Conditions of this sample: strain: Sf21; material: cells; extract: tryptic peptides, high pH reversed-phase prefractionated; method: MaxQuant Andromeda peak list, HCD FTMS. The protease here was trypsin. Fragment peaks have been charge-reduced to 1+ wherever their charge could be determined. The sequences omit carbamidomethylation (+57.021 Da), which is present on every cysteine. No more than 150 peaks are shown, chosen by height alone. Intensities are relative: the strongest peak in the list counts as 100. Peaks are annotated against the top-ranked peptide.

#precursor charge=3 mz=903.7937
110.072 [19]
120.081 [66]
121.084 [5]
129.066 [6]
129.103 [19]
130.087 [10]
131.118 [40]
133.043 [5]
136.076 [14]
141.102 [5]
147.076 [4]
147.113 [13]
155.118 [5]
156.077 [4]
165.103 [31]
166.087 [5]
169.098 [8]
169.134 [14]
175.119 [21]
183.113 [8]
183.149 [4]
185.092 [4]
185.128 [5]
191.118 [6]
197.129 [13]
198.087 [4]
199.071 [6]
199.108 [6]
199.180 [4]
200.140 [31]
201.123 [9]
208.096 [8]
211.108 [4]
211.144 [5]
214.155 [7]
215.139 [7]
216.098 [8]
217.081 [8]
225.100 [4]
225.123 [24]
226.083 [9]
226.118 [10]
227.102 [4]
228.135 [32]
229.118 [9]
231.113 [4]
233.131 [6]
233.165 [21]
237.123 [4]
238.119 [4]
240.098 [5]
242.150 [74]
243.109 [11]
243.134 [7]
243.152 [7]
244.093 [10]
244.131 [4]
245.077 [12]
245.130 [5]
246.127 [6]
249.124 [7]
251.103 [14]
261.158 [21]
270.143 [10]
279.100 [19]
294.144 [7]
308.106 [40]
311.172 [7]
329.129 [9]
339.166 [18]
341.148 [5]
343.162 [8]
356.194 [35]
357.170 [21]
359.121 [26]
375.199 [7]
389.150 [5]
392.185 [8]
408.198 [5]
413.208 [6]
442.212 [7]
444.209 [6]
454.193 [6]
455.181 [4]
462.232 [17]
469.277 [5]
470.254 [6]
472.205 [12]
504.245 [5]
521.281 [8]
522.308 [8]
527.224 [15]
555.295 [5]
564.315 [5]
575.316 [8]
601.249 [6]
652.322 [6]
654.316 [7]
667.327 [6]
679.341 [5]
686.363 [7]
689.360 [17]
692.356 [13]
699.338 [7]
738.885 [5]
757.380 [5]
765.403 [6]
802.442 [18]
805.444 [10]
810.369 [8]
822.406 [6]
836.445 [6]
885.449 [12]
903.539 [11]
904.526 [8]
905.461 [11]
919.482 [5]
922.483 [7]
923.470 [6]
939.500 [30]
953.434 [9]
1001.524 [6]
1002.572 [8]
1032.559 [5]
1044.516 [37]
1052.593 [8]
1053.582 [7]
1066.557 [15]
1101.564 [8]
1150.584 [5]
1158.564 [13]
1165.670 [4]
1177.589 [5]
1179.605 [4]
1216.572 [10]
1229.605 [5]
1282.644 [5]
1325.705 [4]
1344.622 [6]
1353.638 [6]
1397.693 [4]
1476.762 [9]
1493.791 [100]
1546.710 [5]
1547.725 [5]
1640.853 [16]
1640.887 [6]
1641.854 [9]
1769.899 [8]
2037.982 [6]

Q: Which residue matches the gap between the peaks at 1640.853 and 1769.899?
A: It works out to 129.046, which fits glutamate (E) (residue mass 129.043).

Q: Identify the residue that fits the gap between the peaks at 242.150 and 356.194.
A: The interval measures 114.044 and matches asparagine (N), residue mass 114.043.

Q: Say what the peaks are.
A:
- 147.11: y1 +K
- 261.16: y2 +N
- 375.20: y3 +N
- 462.23: y4 +S
- 575.32: y5 +L
- 689.36: y6 +N
- 802.44: y7 +L
- 939.50: y8 +H
- 470.25: y8 2+
- 1052.59: y9 +L
- 1165.67: y10 +L
- 1325.71: y11 +C
- 1493.79: y13 +PA
- 1640.85: y14 +F
- 1769.90: y15 +E
- 885.45: y15 2+
- 1177.59: y20 2+
- 242.15: b2 +LQ
- 356.19: b3 +N
- 469.28: b4 +L
- 1216.57: b10
- 129.10: y1-H2O
- 130.09: y1-NH3
- 244.13: y2-NH3
- 922.48: y8-NH3
- 1476.76: y13-NH3
- 738.89: y13-NH3 2+
- 225.12: b2-NH3
- 339.17: b3-NH3
- 810.37: b7-NH3
- 214.16: a2
- 329.13: internal-PAC
- 343.16: internal-NLD
- 359.12: internal-DEN
- 442.21: internal-PACL
- 472.21: internal-NLDE
- 504.25: internal-NIEF
- 555.30: internal-PACLL
- 692.36: internal-PACLLH
- 110.07: Imm-H
- 120.08: Imm-F
- 133.04: Imm-C(cam)
- 121.08: Imm-F isotope
- 243.15: b2 isotope
- 1641.85: y14 isotope

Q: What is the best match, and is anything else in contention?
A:
1) LQNLDENIEFPACLLHLNLSNNK (99%)

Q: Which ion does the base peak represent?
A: At m/z 1493.791 the ion is y13, which denotes the last 13 residues (PACLLHLNLSNNK), charge 1+.

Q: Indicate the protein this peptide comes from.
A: Leucine-rich repeat and death domain-containing protein 1-like (LOC126912493, A0A9R0E8Y2, Spodoptera frugiperda), residues 42 to 64 (shared; other genes: 1).